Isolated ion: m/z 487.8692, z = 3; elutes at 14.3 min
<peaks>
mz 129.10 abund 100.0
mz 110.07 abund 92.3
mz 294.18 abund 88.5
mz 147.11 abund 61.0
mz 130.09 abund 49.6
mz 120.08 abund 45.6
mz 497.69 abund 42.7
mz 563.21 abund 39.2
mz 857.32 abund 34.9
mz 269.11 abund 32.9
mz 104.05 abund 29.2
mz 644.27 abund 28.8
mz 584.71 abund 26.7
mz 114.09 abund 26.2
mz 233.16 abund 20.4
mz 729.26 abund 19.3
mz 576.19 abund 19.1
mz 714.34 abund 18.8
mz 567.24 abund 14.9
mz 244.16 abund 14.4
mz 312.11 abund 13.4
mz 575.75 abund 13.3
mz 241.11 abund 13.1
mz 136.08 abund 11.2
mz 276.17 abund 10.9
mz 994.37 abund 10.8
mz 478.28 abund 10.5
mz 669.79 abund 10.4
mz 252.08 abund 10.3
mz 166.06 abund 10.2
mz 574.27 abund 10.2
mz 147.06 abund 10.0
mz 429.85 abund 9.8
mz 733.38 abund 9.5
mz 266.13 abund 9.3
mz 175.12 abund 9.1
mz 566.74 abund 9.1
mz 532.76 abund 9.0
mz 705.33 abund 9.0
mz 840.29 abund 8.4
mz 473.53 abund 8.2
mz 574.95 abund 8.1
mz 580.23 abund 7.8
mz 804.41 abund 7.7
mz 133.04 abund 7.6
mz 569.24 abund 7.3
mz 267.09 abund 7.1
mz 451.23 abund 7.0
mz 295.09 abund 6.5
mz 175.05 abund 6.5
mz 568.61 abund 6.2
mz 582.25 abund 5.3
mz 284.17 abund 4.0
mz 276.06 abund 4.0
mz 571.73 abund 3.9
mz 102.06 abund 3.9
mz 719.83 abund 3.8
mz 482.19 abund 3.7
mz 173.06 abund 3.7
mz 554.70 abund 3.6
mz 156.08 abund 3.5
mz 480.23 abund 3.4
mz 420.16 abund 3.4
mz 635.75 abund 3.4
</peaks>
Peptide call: (carb)-MHQC(cam)RHC(cam)DFK, 99%
Mods: carbamylation on the N-terminus, carbamidomethylation on C4 and carbamidomethylation on C7; Chemical formula: C58H88N22O17S3; Monoisotopic mass: 1460.5860 Da; Precursor mass error: -0.2 ppm; Intensity explained: 56%; Bonds covered: 5 of 9
Peak assignments: imm. M 104.05 | imm. H 110.07 | imm. F 120.08 | y1-H2O 129.10 | y1-NH3 130.09 | imm. C(cam) 133.04 | a1 147.06 | y1 147.11 | b1 175.05 | internal HQ 266.13 | internal C(cam)D 276.06 | y2-H2O 276.17 | y2 294.18 | b2 312.11 | y9+++ 429.85 | parent-NH3+++ 482.19 | y8-H2O++ 566.74 | y8-NH3++ 567.24 | y4 569.24 | y8++ 575.75 | b8++ 584.71 | y9++ 644.27

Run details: This sample is of Homo sapiens origin. Sample details: strain: U2OS; treatment: hydroxyurea; time: 24 h; extract: His10-SUMO-2 conjugate purification (denaturing). The digestion used trypsin. Method used for fragmentation: HCD.